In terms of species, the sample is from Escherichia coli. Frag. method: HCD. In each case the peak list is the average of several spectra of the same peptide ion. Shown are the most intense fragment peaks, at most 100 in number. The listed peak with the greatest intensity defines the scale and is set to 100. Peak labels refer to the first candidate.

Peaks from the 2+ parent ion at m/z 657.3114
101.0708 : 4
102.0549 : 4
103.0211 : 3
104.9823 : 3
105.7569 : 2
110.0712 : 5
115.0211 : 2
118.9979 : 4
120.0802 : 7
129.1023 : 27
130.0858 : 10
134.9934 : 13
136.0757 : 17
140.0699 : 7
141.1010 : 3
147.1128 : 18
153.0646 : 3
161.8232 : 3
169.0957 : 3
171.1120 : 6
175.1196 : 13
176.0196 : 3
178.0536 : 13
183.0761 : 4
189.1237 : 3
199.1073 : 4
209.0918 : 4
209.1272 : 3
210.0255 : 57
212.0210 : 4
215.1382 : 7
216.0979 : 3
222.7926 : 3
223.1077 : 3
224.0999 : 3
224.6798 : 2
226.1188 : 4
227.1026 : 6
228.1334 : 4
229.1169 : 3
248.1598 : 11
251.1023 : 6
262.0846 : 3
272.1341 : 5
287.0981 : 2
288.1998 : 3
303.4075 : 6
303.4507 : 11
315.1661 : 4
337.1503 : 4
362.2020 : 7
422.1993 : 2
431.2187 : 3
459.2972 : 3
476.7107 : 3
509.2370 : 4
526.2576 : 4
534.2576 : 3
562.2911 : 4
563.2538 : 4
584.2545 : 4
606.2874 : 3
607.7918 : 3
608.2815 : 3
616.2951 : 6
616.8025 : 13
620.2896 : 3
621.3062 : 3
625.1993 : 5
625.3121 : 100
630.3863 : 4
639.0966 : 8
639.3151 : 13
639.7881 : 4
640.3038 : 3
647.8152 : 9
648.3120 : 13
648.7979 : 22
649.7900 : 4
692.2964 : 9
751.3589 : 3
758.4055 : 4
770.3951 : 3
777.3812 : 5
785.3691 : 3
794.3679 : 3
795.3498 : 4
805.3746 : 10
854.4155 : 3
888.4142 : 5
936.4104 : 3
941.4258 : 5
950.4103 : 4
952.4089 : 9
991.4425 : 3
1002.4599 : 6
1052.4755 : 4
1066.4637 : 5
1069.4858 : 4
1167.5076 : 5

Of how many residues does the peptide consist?
It contains 10 residues.

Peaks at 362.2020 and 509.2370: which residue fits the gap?
The peaks are 147.0350 apart, matching methionine (M) with oxidation with residue mass 147.0354.

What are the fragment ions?
147.1128 y1+ +K, 248.1598 y2+ +T, 362.2020 y3+ +N, 509.2370 y4+ +M[Oxidation], 751.3589 y6+ +EL, 272.1341 b2+ +RD, 563.2538 b4+ +YQ, 692.2964 b5+ +E, 805.3746 b6+ +L, 952.4089 b7+ +M[Oxidation], 476.7107 b7++, 1066.4637 b8+ +N, 1167.5076 b9+ +T, 584.2545 b9++, 129.1023 y1-H2O+, 130.0858 y1-NH3+, 888.4142 b7-CH4SO+, 1002.4599 b8-CH4SO+, 777.3812 a6+, 625.3121 p-CH4SO++, 648.3120 p-H2O++, 648.7979 p-NH3++, 534.2576 internal-YQEL, 101.0708 Q immonium, 102.0549 E immonium, 136.0757 Y immonium

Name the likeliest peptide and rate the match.
1. RDYQELM[Oxidation]NTK - 0.99

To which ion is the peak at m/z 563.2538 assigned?
The annotation at m/z 563.2538 is b4+, which stands for the first 4 residues (RDYQ), charge 1+.

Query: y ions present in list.
y1, y2, y3, y4 and y6.

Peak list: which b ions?
b2, b4, b5, b6, b7, b8 and b9.